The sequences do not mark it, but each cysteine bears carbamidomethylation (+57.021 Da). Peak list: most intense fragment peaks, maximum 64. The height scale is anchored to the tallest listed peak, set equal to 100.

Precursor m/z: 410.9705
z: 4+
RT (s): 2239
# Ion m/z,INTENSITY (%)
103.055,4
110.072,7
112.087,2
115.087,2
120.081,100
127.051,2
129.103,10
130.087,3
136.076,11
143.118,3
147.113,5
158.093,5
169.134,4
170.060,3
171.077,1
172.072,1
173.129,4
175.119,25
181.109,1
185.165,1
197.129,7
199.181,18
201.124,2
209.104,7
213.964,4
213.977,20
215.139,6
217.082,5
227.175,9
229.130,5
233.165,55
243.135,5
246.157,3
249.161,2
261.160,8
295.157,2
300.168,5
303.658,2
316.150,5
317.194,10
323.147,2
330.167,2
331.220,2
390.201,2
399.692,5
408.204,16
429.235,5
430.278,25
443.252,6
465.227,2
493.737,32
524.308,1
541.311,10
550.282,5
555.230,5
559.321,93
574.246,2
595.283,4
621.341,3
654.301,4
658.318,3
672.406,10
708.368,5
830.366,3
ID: IITDVIGNPEEERR
Conf.: confident, 99%
Mods: none
Elemental formula: C69H117N21O25
Monoisotopic mass: 1639.8529 Da
Mass error: -0.0 ppm
Bonds covered: 9 of 13
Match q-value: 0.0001
Peaks accounted for:
112.087  Imm-R-NH3
158.093  y1-NH3
175.119  y1
199.181  a2
227.175  b2
295.157  y4^2
316.150  internal TDV
330.167  internal ITD
331.220  y2
399.692  y6-NH3^2
408.204  y6^2
429.235  internal ITDV
443.252  b4
465.227  y7^2
493.737  y8^2
524.308  b5-H2O
550.282  y9^2

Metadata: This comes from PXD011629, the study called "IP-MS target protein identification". Sample details: material: SDS-PAGE gel band of immunoprecipitate; treatment: immunoprecipitation with monoclonal antibody; extract: antibody pull-down, in-gel digest. Peptides were produced with trypsin as the protease. Spectra were acquired by HCD fragmentation.